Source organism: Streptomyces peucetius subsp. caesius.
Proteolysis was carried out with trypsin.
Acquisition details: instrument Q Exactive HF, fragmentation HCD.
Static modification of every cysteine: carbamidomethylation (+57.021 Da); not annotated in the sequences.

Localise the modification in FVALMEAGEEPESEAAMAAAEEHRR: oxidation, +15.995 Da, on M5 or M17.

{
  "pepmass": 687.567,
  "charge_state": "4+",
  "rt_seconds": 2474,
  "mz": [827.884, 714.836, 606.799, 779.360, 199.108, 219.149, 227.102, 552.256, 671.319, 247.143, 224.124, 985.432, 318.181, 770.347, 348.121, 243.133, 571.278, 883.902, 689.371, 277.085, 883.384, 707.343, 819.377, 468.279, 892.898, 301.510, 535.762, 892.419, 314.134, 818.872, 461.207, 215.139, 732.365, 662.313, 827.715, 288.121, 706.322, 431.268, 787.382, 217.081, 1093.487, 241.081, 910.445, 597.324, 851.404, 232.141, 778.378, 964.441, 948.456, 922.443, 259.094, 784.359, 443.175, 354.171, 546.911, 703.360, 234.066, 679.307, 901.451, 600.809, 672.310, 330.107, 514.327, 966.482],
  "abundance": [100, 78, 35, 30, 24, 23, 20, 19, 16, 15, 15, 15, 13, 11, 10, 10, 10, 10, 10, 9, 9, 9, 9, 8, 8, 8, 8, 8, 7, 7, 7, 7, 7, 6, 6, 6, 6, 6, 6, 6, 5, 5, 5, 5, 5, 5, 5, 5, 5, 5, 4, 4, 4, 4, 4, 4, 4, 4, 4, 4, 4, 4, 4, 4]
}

M5 is the site: FVALM[Oxidation]EAGEEPESEAAMAAAEEHRR. With the modification on M5 there is a fit to y11(2+) at 606.799, y13(2+) at 714.836 and y15(2+) at 827.884; with it on M17 there is not.

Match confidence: 99%
What each peak is: {"468.279": "y3", "597.324": "y4", "535.762": "y9(2+)", "571.278": "y10(2+)", "606.799": "y11(2+)", "671.319": "y12(2+)", "714.836": "y13(2+)", "779.360": "y14(2+)", "827.884": "y15(2+)", "552.256": "y15(3+)", "985.432": "y18(2+)", "247.143": "b2", "318.181": "b3", "431.268": "b4", "707.343": "b6", "778.378": "b7", "964.441": "b9", "1093.487": "b10", "851.404": "y7-17", "922.443": "y8-17", "662.313": "y12-18(2+)", "706.322": "y13-17(2+)", "770.347": "y14-18(2+)", "818.872": "y15-18(2+)", "819.377": "y15-17(2+)", "883.902": "y16-17(2+)", "219.149": "a2", "199.108": "int EP-28", "217.081": "int ES", "227.102": "int EP", "241.081": "int EE-18", "259.094": "int EE", "277.085": "int M[Oxidation]E", "288.121": "int SEA", "314.134": "int PES", "348.121": "int M[Oxidation]EA", "443.175": "int EPES", "461.207": "int ALM[Oxidation]E"}